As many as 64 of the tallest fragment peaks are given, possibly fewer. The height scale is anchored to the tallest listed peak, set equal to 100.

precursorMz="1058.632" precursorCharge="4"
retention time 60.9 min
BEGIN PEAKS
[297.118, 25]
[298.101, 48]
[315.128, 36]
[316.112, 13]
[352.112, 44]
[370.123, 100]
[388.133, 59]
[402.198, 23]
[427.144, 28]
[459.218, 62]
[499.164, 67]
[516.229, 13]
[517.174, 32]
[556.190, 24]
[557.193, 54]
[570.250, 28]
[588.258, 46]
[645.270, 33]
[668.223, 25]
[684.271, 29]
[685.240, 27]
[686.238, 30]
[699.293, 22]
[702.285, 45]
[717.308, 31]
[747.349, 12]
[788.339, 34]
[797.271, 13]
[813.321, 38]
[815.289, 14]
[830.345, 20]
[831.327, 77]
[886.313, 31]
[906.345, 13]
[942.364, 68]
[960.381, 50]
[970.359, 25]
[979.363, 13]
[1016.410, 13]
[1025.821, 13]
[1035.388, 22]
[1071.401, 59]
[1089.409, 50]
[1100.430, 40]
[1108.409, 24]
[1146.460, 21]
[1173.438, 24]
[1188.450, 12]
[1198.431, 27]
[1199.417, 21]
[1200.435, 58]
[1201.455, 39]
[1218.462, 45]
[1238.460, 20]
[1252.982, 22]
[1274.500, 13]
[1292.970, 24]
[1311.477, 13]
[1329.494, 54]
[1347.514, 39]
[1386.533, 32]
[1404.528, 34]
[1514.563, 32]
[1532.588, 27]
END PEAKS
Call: EEEEGEKEEEEGQEEEEEEEDEGAKS[Phospho]DQAEEGGS[Phospho]EK
Estimated confidence: 0.90
Runners-up: none
Theoretical neutral mass: 4230.4966 Da; Share of listed intensity explained: 74%; Cleavages seen: 14 of 35; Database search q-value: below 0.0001; Precursor neutral mass: 4230.499 Da; Order not fixed by the main ion series: G5-K7, E14-K25, S26-Q28, G32-K36
Peak labels: 370.123 (b(3)-H2O), 831.327 (b(7)), 942.364 (b(8)-H2O), 499.164 (b(4)-H2O), 459.218 (y(5)-H3PO4), 388.133 (b(3)), 1071.401 (b(9)-H2O), 1200.435 (b(10)-H2O), 557.193 (y(5)), 1329.494 (b(11)-H2O), 960.381 (b(8)), 1089.409 (b(9)), 298.101 (internal EEG-H2O), 588.258 (y(6)-H3PO4), 1218.462 (b(10)), 1201.455 (b(10)-NH3), 1347.514 (b(11)), 813.321 (b(7)-H2O), 315.128 (internal EGQ), 1404.528 (b(12)), 788.339 (y(8)-H3PO4), 1386.533 (b(12)-H2O), 517.174 (b(4)), 1514.563 (b(13)-H2O), 886.313 (y(8)), 717.308 (y(7)-H3PO4), 686.238 (y(6)), 1198.431 (y(11)-H3PO4), 1532.588 (b(13)), 685.240 (b(6)-H2O), 668.223 (y(6)-H2O), 297.118 (internal EGQ-H2O), 556.190 (b(5)-H2O), 402.198 (y(4)-H3PO4), 699.293 (y(13)-H3PO4 2+), 815.289 (y(7)), 797.271 (y(7)-H2O), 316.112 (internal EEG), 979.363 (b(25) 3+), 516.229 (internal EKEE)

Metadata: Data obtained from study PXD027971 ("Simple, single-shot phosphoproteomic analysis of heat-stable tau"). Species listed for the study: Macaca mulatta and Rattus norvegicus. Sample conditions: material: dorsolateral prefrontal cortex; time: 19.5 years of age; age group: aged, low tau phosphorylation; extract: heat-stable fraction, TiO2 phosphopeptide enrichment. The protein sample was treated with trypsin for digestion. The mass spectrometer was Q Exactive.